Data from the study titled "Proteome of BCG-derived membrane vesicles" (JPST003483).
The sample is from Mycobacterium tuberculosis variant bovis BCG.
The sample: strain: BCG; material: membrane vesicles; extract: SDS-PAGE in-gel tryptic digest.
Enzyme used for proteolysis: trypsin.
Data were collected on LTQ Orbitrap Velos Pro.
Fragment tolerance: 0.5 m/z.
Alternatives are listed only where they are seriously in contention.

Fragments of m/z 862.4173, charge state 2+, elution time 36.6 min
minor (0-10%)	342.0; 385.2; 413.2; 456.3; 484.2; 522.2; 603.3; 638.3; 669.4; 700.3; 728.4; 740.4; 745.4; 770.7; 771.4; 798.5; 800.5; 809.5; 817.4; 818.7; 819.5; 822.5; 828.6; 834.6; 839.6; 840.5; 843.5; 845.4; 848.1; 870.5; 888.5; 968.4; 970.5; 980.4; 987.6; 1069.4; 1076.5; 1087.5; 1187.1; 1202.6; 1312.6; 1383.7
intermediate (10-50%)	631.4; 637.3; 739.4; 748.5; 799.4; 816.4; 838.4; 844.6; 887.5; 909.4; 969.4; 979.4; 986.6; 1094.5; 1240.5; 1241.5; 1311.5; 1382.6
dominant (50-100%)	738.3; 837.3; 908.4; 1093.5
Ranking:
  VELAAFNAAVTDW[Dioxidation]ER - good
Elemental formula: C76H114N20O26
Calculated monoisotopic mass: 1722.8213 Da
Matched intensity: 89%
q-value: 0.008
Neutral mass: 1722.820 Da
Annotation:
m/z 522.2: y3
m/z 637.3: y4
m/z 738.3: y5
m/z 837.3: y6
m/z 908.4: y7
m/z 979.4: y8
m/z 1093.5: y9
m/z 1240.5: y10
m/z 1311.5: y11
m/z 1382.6: y12
m/z 748.5: y13++
m/z 342.0: b3
m/z 413.2: b4
m/z 484.2: b5
m/z 631.4: b6
m/z 745.4: b7
m/z 816.4: b8
m/z 887.5: b9
m/z 986.6: b10
m/z 1087.5: b11
m/z 1202.6: b12
m/z 1076.5: y9-NH3
m/z 728.4: b7-NH3
m/z 798.5: b8-H2O
m/z 799.4: b8-NH3
m/z 870.5: b9-NH3
m/z 968.4: b10-H2O
m/z 969.4: b10-NH3
m/z 385.2: a4
m/z 456.3: a5
m/z 603.3: a6
m/z 638.3: y4 isotope
m/z 739.4: y5 isotope
m/z 800.5: b8-NH3 isotope
m/z 817.4: b8 isotope
m/z 838.4: y6 isotope
m/z 888.5: b9 isotope
m/z 909.4: y7 isotope
m/z 970.5: b10-NH3 isotope
m/z 980.4: y8 isotope
m/z 987.6: b10 isotope
m/z 1094.5: y9 isotope
m/z 1241.5: y10 isotope
m/z 1312.6: y11 isotope
m/z 1383.7: y12 isotope